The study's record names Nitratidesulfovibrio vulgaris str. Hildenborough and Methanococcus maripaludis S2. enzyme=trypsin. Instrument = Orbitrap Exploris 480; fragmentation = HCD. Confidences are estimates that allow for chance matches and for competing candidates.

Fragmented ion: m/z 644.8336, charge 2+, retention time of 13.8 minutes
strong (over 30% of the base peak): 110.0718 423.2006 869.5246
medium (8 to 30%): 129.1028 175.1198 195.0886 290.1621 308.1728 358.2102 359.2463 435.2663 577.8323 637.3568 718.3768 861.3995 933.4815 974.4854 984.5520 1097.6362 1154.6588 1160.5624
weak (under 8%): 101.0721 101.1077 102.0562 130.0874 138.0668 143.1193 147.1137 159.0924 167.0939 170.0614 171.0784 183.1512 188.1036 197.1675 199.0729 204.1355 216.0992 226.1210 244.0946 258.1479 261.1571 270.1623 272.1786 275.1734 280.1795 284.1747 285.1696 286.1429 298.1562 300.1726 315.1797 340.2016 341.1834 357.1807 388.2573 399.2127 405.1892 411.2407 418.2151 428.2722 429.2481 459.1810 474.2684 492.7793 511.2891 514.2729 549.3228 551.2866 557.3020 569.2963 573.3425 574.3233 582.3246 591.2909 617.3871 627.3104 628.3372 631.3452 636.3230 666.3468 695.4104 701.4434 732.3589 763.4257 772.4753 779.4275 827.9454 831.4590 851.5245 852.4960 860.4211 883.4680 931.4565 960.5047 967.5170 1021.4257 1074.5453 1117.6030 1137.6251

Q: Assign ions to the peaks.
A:
147.1137: y1
204.1355: y2
261.1571: y3
358.2102: y4
429.2481: y5
732.3589: y8
861.3995: y9
974.4854: y10
1160.5624: y11
315.1797: b2
428.2722: b3
860.4211: b7
931.4565: b8
129.1028: y1-H2O
130.0874: y1-NH3
340.2016: y4-H2O
341.1834: y4-NH3
298.1562: b2-NH3
411.2407: b3-NH3
101.1077: a1
636.3230: precursor-NH3++
102.0562: Imm-E
159.0924: Imm-W

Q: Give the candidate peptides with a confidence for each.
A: KWLESSEAPGGK
Probability: 99%

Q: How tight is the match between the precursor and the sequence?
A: We calculate m/z 644.8302, so the error is +5.2 ppm.